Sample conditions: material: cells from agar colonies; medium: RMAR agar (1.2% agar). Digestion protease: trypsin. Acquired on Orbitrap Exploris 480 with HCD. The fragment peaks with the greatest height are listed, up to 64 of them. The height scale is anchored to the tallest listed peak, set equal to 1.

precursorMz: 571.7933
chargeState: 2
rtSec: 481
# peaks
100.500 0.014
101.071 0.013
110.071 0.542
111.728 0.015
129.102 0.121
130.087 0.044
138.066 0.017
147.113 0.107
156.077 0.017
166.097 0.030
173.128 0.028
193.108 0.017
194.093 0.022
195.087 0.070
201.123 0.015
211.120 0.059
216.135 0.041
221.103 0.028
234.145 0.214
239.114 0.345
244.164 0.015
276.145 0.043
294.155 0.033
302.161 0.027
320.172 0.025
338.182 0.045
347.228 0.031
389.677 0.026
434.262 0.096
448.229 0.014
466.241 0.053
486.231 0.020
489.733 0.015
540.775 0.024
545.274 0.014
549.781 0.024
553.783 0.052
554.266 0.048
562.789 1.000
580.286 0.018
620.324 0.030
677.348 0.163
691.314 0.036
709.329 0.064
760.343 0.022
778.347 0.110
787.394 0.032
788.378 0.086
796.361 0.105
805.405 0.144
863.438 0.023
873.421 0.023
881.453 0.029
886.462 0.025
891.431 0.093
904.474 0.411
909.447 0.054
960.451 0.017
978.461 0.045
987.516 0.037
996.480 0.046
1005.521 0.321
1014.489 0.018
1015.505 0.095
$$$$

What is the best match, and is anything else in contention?
HTVQGGESLSK - almost certain, 99%

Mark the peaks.
immonium Q (101.07) | immonium H (110.07) | y1-H2O (129.10) | y1-NH3 (130.09) | y1 (147.11) | int(TV-CO) (173.13) | int(TV) (201.12) | a2 (211.12) | y2-H2O (216.14) | b2-H2O (221.10) | y2 (234.15) | b2 (239.11) | b3-H2O (320.17) | b3 (338.18) | y3 (347.23) | b8-H2O^2+ (389.68) | y4 (434.26) | b4-H2O (448.23) | b4 (466.24) | b10-H2O^2+ (489.73) | prec-H2O^2+ (562.79) | b6 (580.29) | y6 (620.32) | y7 (677.35) | b7-H2O (691.31) | b7 (709.33) | b8-H2O (778.35) | y8-H2O (787.39) | y8-NH3 (788.38) | b8 (796.36) | y8 (805.41) | a9 (881.45) | y9-H2O (886.46) | b9-H2O (891.43) | y9 (904.47) | b9 (909.45) | b10-H2O (978.46) | y10-H2O (987.52) | b10 (996.48) | y10 (1005.52)

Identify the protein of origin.
Peptidoglycan-binding lysin domain protein (Celly_0179, F0RGI9, Cellulophaga lytica), residues 76 to 86.